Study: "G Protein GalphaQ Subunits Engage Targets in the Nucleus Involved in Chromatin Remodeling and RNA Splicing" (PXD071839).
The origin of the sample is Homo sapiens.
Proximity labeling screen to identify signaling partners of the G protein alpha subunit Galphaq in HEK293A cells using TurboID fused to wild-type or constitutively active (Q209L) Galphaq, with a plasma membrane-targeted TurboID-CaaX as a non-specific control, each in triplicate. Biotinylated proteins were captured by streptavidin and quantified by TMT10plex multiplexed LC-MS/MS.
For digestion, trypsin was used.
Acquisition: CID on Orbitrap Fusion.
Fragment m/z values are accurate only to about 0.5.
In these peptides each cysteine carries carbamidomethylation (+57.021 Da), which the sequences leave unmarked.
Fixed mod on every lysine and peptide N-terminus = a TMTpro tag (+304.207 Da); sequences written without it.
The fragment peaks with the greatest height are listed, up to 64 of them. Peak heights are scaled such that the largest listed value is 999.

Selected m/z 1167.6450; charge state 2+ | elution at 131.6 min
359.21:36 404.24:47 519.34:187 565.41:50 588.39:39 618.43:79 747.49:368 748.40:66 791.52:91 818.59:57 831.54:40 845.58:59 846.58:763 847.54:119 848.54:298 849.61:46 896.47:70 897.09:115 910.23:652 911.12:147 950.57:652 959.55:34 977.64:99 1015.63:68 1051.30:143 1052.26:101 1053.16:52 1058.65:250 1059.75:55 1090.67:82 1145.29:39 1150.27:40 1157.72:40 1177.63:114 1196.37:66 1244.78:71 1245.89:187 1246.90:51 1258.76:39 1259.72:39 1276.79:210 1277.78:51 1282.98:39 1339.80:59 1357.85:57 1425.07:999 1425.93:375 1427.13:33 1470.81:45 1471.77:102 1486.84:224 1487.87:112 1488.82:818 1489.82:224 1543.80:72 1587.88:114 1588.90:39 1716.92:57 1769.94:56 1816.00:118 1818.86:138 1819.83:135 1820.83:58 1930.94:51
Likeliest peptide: unassigned
Precursor neutral mass: 2333.275 Da